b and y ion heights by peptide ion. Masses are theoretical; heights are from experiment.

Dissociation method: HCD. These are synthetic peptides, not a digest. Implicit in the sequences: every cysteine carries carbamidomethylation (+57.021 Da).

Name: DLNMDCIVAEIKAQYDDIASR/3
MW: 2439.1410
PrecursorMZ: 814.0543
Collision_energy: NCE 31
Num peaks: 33
175.119 12 y1
229.118 76 b2
262.151 9 y2
333.188 19 y3
343.161 78 b3
446.272 48 y4
474.202 9 b4
561.299 39 y5
583.794 41 y10++
589.229 7 b5
640.336 19 y11++
676.326 23 y6
704.857 14 y12++
740.376 41 y13++
749.259 3 b6
789.910 51 y14++
801.387 3 b14++
839.389 41 y7
846.452 19 y15++
862.343 2 b7
926.467 30 y16++
967.448 40 y8
983.981 41 y17++
1038.485 100 y9
1049.501 21 y18++
1054.487 7 b18++
1090.006 2 b19++
1106.522 21 y19++
1166.580 52 y10
1279.664 24 y11
1408.707 20 y12
1479.744 31 y13
1578.812 14 y14

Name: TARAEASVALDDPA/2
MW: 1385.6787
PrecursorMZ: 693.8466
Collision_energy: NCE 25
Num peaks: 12
173.092 10 b2
187.108 100 y2
302.135 17 y3
429.227 10 b9++
530.246 7 y5
600.310 7 b6
601.283 17 y6
786.410 22 b8
857.448 21 b9
970.532 14 b10
1085.559 15 b11
1200.585 77 b12

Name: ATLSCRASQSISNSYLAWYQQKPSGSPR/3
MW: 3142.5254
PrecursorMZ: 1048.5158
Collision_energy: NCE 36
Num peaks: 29
173.092 7 b2
175.119 22 y1
252.132 4 y5++
272.172 11 y2
364.706 4 y7++
416.225 4 y4
503.257 10 y5
531.753 10 b10++
574.296 7 y10++
600.310 100 y6
631.812 5 b12++
667.336 6 y11++
689.340 6 b6
728.405 26 y7
732.349 13 b14++
847.409 13 b8
856.464 18 y8
975.468 17 b9
984.522 30 y9
1062.500 19 b10
1147.585 52 y10
1175.584 24 b11
1262.616 8 b12
1333.665 30 y11
1376.659 6 b13
1404.702 32 y12
1463.691 9 b14
1517.786 10 y13
1810.875 6 b17

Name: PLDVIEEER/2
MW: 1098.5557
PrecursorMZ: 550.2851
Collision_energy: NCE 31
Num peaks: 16
175.119 6 y1
211.144 20 b2
304.162 11 y2
326.171 36 b3
338.169 1 y5++
387.703 1 y6++
425.239 13 b4
433.204 7 y3
538.324 2 b5
562.247 19 y4
667.366 1 b6
675.331 37 y5
774.399 25 y6
796.409 1 b7
889.426 100 y7
1002.510 36 y8

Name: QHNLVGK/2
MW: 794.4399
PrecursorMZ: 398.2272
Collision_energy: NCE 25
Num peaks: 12
147.113 28 y1
204.134 100 y2
266.125 7 b2
303.203 39 y3
334.198 27 y6++
380.168 7 b3
416.287 15 y4
493.252 7 b4
530.330 47 y5
592.320 3 b5
649.342 11 b6
667.389 10 y6

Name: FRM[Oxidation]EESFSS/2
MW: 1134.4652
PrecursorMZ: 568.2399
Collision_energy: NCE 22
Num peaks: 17
106.050 9 y1
193.082 61 y2
304.177 1 b2
340.150 6 y3
355.152 1 b5++
398.668 6 b6++
427.182 3 y4
451.212 2 b3
472.203 21 b7++
515.719 66 b8++
556.225 1 y5
580.255 4 b4
709.297 17 b5
796.329 33 b6
832.303 1 y7
943.398 100 b7
1030.430 14 b8

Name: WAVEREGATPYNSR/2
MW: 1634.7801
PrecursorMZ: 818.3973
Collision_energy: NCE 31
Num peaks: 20
175.119 44 y1
258.124 46 b2
262.151 11 y2
357.192 17 b3
376.194 4 y3
575.784 100 y10++
636.310 62 y5
642.336 19 b5
689.839 10 y12++
725.358 13 y13++
737.358 21 y6
771.378 23 b6
808.395 11 y7
865.416 56 y8
899.437 11 b8
994.459 46 y9
1000.485 61 b9
1260.601 17 b11
1374.644 6 b12
1461.676 16 b13

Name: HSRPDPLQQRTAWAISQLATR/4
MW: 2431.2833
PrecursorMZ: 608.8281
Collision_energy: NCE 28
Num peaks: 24
175.119 6 y1
297.143 43 b5++
338.193 3 y6++
347.204 10 y3
460.288 14 y4
525.271 6 b13+++
548.950 14 b14+++
586.645 4 b15+++
588.346 9 y5
593.279 7 b5
608.321 65 b10++
609.336 100 y11++
615.655 3 b16+++
675.378 28 y6
694.363 7 b12++
765.749 5 y20+++
787.403 11 b13++
788.462 5 y7
815.445 6 y14++
822.921 42 b14++
859.500 3 y8
879.463 9 b15++
920.513 26 y16++
987.009 4 b17++